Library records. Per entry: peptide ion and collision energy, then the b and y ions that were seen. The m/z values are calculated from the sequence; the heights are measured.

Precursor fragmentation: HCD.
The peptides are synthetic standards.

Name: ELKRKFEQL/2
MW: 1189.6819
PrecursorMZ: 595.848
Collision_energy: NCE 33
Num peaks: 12
132.102 11 y1
243.134 45 b2
260.160 17 y2
466.272 41 b7++
474.785 41 y7++
530.301 100 b8++
531.327 32 y8++
655.425 14 b5
802.493 15 b6
820.468 24 y6
931.536 62 b7
948.562 30 y7

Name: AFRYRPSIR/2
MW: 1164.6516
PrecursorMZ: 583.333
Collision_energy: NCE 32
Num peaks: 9
175.119 100 y1
219.113 9 b2
288.203 7 y2
375.214 21 b3
472.288 38 y4
496.277 11 b8++
538.277 7 b4
694.378 14 b5
791.452 17 y6

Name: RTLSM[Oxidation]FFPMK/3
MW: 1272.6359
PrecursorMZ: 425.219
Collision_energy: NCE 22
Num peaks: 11
147.113 39 y1
303.157 6 b5++
371.240 31 b3
375.206 100 y3
376.692 7 b6++
408.693 8 y6++
458.272 32 b4
522.274 40 y4
605.308 49 b5
669.343 79 y5
752.376 41 b6